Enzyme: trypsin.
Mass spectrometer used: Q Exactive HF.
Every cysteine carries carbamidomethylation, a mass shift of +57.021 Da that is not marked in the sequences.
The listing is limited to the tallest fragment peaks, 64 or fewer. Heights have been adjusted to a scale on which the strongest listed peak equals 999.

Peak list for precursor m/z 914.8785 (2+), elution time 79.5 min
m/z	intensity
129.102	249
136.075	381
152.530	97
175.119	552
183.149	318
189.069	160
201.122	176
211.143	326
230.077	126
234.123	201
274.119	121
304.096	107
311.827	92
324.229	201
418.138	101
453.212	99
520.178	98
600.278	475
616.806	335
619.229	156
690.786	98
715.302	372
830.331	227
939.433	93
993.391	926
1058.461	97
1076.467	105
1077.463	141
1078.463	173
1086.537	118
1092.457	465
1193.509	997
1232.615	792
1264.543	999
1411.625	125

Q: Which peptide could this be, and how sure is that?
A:
1. GMDNFATVYDDFYDR (very strong)

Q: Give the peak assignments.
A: 175.119 = y_1, 453.212 = y_3, 600.278 = y_4, 715.302 = y_5, 830.331 = y_6, 993.391 = y_7, 1092.457 = y_8, 1193.509 = y_9, 1264.543 = y_10, 1411.625 = y_11, 189.069 = b_2, 304.096 = b_3, 418.138 = b_4, 201.122 = internal TV, 230.077 = internal DN, 136.075 = Imm-Y

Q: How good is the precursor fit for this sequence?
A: That is an error of +0.8 ppm, since the calculated m/z is 914.8778.